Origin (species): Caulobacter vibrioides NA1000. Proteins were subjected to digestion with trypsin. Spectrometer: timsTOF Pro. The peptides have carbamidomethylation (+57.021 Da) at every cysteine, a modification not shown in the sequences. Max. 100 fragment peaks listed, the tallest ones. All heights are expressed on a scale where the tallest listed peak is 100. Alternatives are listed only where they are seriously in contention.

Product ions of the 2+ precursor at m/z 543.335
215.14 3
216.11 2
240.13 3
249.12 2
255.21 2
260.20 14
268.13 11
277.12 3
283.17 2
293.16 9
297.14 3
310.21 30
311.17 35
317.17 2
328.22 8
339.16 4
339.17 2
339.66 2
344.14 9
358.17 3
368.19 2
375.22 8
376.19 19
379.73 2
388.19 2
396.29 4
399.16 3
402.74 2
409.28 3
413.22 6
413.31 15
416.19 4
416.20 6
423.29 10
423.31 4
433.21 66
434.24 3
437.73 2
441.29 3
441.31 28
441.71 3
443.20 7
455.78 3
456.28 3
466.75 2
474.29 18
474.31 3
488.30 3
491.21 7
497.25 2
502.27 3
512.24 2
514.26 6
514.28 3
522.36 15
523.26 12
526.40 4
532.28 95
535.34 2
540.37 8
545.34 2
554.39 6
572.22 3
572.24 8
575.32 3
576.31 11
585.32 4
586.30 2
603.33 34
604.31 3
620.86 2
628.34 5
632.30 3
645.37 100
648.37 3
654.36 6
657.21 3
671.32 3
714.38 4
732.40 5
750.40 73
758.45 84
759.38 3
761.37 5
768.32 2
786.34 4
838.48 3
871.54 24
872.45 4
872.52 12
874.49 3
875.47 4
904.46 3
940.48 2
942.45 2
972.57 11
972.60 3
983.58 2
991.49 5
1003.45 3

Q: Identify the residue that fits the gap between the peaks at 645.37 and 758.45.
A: Peak-to-peak difference 113.08; matches leucine or isoleucine (L/I), residue mass 113.08.

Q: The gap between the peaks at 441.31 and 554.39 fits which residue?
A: Difference 113.08, in line with leucine or isoleucine (L/I) (residue mass 113.08).

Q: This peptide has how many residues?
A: Peptide length = 11 residues.

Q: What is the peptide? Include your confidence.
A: LTILLVGSGGR
Match probability: 99%

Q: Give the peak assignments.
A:
y4 376.19
y5 433.21
y6 532.28
y7 645.37
y8 758.45
y8^2 379.73
y9 871.54
b2 215.14
b3 328.22
b4 441.31
b5 554.39
y5-17 416.19
y6-18 514.26
y7-17 628.34
b3-18 310.21
b4-18 423.29
a4 413.31

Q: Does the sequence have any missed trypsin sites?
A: No.

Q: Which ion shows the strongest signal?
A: At m/z 645.37 the ion is y7, which denotes the last 7 residues (LVGSGGR), charge 1+.

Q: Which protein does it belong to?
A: Phosphoribosylamine--glycine ligase (purD, Q9ABD2), residues 4 to 14.